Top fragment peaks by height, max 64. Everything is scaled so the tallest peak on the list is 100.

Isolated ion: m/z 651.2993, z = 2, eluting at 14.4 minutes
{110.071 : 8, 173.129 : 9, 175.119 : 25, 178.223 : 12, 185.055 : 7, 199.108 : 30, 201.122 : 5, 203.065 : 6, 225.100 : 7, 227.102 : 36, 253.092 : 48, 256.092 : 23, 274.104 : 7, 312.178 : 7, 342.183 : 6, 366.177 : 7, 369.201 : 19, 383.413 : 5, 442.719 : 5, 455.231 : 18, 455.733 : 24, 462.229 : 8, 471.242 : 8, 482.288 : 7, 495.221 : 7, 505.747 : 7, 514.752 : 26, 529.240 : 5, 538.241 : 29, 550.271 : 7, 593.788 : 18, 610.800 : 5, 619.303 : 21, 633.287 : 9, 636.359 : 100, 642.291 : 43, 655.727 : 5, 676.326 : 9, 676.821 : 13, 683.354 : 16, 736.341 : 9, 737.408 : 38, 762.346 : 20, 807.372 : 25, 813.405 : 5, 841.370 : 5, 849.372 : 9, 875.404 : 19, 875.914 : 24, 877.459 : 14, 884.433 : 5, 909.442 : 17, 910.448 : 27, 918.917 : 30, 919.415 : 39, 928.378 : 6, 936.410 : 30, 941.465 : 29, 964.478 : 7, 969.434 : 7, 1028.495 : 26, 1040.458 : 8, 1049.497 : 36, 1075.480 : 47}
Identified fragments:
175.12	y1
312.18	y2
369.20	y3
482.29	y4
636.36	y6
737.41	y7
884.43	y8
941.47	y9
471.24	y9++
1028.50	y10
514.75	y10++
550.27	y11++
593.79	y12++
203.07	b2
274.10	b3
877.46	y9-CH4SO
462.23	y9-H2O++
505.75	y10-H2O++
185.06	b2-H2O
256.09	b3-H2O
619.30	precursor-CH4SO++
642.29	precursor-H2O++
110.07	immonium H
Suggested sequence: DSASGM[Oxidation]TPGLGHR
Confidence: 99%
Formula: C51H84N18O20S; Calculated monoisotopic mass: 1300.5830 Da; Bond coverage: 11 of 12; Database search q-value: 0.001; Measured neutral mass: 1300.584 Da

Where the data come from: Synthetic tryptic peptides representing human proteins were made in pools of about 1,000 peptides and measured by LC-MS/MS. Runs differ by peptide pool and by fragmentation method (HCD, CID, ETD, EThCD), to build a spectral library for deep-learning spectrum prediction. Experimental condition: run type: standard; material: synthetic tryptic peptide pool. Data were collected with HCD fragmentation on Orbitrap Fusion ETD. Sample: chemically synthesised peptides.